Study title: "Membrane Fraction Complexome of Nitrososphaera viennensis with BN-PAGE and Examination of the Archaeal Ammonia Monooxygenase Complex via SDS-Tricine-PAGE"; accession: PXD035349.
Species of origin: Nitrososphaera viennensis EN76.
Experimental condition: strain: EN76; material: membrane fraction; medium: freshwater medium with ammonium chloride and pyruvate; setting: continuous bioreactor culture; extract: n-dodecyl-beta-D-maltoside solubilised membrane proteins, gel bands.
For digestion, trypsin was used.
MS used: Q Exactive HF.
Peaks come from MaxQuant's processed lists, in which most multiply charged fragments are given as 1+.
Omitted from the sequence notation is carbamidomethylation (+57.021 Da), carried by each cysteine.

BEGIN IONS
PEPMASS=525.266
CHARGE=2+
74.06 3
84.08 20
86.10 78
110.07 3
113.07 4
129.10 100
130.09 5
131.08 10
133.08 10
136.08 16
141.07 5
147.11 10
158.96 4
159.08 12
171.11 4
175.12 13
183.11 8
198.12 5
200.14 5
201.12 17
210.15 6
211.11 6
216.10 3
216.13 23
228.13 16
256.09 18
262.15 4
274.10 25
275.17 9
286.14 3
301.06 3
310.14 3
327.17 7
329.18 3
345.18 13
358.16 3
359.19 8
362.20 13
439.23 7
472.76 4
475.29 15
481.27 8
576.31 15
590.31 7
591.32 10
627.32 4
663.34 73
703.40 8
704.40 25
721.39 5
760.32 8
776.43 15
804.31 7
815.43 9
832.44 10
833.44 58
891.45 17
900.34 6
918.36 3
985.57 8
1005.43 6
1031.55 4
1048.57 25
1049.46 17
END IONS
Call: ASDISTNVSR [99%]
Theoretical neutral mass: 1048.5149 Da
Cleavages seen: 6 of 9
From protein: Uncharacterized protein (NVIE_016740, A0A060HS03)
Observed mass: 1048.517 Da
Assigned peaks: imm(T) at 74.06; imm(L/I) at 86.10; a2 at 131.08; b2-H2O at 141.07; b2 at 159.08; y1 at 175.12; b3-H2O at 256.09; y2 at 262.15; b3 at 274.10; y5 at 576.31; y6 at 663.34; y7 at 776.43; y8 at 891.45